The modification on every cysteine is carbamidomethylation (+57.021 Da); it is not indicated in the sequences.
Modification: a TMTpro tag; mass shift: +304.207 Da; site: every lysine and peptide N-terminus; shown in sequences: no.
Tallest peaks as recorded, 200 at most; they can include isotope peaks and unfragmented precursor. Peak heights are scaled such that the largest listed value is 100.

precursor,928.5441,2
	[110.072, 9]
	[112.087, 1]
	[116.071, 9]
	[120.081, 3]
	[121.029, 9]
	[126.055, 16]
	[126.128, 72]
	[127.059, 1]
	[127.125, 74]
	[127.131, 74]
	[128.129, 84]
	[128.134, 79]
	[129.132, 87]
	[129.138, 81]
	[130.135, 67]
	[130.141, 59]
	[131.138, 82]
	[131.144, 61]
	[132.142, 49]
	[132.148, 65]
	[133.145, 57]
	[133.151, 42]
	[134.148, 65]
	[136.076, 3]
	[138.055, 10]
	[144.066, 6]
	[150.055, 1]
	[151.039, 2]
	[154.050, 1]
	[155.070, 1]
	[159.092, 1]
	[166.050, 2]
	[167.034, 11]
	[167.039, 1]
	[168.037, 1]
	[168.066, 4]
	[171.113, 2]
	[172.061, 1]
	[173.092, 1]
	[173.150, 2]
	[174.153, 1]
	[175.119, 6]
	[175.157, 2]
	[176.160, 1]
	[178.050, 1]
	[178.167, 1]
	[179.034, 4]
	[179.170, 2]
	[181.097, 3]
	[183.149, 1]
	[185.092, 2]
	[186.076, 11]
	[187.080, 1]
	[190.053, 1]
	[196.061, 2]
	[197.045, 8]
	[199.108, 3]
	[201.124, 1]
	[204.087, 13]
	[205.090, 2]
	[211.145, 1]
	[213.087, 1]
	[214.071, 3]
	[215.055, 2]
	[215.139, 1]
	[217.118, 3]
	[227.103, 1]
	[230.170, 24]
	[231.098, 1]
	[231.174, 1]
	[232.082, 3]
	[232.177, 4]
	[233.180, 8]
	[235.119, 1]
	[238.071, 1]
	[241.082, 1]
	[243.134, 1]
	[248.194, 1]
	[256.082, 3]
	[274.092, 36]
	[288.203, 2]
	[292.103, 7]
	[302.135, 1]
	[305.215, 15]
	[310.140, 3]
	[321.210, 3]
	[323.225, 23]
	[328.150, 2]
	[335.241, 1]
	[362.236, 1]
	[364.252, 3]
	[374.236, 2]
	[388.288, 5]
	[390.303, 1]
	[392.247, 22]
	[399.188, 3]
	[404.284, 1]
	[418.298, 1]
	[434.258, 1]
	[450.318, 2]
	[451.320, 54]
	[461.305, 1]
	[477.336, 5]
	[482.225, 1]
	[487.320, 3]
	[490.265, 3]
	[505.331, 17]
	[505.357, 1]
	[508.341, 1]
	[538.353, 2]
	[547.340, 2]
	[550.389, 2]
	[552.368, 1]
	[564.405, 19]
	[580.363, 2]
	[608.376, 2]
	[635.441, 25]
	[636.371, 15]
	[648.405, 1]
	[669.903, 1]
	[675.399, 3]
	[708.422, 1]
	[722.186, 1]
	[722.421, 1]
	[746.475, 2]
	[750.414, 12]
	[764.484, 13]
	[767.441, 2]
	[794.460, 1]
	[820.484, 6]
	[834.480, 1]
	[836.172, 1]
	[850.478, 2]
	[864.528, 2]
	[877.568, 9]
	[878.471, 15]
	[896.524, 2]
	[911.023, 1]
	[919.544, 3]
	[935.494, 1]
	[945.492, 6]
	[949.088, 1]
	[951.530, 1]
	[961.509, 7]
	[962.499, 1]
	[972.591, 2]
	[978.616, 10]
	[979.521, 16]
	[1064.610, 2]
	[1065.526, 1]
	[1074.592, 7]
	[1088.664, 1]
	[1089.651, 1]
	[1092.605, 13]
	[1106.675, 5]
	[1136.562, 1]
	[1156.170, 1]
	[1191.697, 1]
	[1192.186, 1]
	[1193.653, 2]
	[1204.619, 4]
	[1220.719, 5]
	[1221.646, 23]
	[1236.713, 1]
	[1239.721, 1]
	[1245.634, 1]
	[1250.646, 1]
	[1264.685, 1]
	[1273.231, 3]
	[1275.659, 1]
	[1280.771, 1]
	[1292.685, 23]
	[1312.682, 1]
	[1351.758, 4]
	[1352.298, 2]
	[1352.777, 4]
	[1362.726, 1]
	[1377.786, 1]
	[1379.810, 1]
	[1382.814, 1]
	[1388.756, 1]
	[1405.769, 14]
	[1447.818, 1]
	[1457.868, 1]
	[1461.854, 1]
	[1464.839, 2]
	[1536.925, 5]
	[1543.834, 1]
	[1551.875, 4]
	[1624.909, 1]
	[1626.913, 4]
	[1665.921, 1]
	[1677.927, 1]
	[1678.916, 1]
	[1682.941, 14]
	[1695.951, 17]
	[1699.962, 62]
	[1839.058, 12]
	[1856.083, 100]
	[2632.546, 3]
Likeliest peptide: SIMNQTLEAIK
Confidence: 0.99
Mods: only the fixed ones
Theoretical neutral mass: 1855.0734 Da
Mass error: +0.1 ppm
Bond coverage: 10 of 10
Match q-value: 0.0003
Protein: Small ribosomal subunit protein uS7m (MRPS7, A0A9F2R2C2)
Taxon: Python bivittatus
Stretches of unproven order: none
Peak identities: reporter ion (126.128) | reporter ion (127.125) | reporter ion (127.131) | reporter ion (128.129) | reporter ion (128.134) | reporter ion (129.132) | reporter ion (129.138) | reporter ion (130.135) | reporter ion (130.141) | reporter ion (131.138) | reporter ion (131.144) | reporter ion (132.142) | reporter ion (132.148) | reporter ion (133.145) | reporter ion (133.151) | reporter ion (134.148) | cleaved tag (305.215) | a1 (364.252) | b1 (392.247) | y1 (451.320) | a2 (477.336) | b2-H2O (487.320) | b2 (505.331) | y2 (564.405) | a3 (608.376) | y3 (635.441) | b3 (636.371) | a4 (722.421) | y4-H2O (746.475) | b4 (750.414) | y4 (764.484) | a5 (850.478) | y5 (877.568) | b5 (878.471) | p-H2O++ (919.544) | a6 (951.530) | b6-H2O (961.509) | b6-NH3 (962.499) | y6 (978.616) | b6 (979.521) | a7 (1064.610) | b7-H2O (1074.592) | y7-H2O (1088.664) | y7-NH3 (1089.651) | b7 (1092.605) | y7 (1106.675) | a8 (1193.653) | b8-NH3 (1204.619) | y8 (1220.719) | b8 (1221.646) | a9 (1264.685) | b9-NH3 (1275.659) | b9 (1292.685) | y9 (1351.758) | b10 (1405.769) | y10-NH3 (1447.818) | y10 (1464.839) | p (1856.083)

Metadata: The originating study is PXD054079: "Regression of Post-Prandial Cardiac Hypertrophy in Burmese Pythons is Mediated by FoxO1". The material is from Python bivittatus. Sample details: material: heart ventricle tissue; mixed: pooled feeding timepoints (TMT multiplex). Protease for the digest: trypsin. What were the spectra measured on? Q Exactive HF-X. Peaks come from MaxQuant's processed lists, in which most multiply charged fragments are given as 1+.